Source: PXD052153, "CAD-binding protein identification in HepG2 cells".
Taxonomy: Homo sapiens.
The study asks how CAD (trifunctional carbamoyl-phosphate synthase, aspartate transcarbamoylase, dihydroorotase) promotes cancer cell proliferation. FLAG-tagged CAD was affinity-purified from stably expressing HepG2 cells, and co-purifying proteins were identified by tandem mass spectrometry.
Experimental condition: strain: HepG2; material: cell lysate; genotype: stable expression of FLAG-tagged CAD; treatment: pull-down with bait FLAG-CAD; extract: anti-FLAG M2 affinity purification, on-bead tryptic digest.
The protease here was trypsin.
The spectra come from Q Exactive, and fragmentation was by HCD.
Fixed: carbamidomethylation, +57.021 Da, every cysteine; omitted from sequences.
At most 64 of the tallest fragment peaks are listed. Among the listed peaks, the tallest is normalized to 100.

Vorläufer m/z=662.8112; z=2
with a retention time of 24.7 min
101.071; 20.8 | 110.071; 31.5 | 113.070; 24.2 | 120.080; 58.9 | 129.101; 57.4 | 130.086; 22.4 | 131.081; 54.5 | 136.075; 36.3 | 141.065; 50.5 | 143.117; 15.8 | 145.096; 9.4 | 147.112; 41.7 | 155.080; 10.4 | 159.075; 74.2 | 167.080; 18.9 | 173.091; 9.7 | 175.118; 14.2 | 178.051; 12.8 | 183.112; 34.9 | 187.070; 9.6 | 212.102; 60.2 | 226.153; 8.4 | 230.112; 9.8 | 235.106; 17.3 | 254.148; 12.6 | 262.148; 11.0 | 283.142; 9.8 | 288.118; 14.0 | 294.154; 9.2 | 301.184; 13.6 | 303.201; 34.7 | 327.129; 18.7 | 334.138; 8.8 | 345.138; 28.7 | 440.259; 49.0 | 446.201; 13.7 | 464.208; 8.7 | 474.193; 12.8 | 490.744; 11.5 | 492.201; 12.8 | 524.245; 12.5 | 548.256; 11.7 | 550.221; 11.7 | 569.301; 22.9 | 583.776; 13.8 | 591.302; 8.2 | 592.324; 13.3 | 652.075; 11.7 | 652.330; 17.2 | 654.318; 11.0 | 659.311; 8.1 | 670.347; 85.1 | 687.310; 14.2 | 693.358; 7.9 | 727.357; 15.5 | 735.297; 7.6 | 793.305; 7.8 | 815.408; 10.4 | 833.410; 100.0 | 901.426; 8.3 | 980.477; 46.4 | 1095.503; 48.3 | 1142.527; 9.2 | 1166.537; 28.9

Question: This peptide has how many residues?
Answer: Residues: 12.

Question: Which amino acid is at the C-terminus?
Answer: Lysine (K).

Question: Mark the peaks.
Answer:
y1 +K: 147.112
y3 +GV: 303.201
y4 +H: 440.259
y5 +E: 569.301
y6 +T: 670.347
y7 +Y: 833.410
y8 +F: 980.477
y8++: 490.744
y9 +D: 1095.503
y9++: 548.256
y10 +A: 1166.537
y10++: 583.776
b2 +GT: 159.075
b3 +A: 230.112
b4 +D: 345.138
b5 +F: 492.201
y1-H2O: 129.101
y1-NH3: 130.086
b2-H2O: 141.065
b3-H2O: 212.102
b4-H2O: 327.129
b5-H2O: 474.193
a2: 131.081
a5: 464.208
TA-CO internal: 145.096
TA-H2O internal: 155.080
TA internal: 173.091
AD internal: 187.070
TAD internal: 288.118
HGV internal: 294.154
ADF internal: 334.138
Imm-H: 110.071
Imm-F: 120.080
Imm-Y: 136.075

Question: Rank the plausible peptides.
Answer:
* GTADFYTEHGVK - confident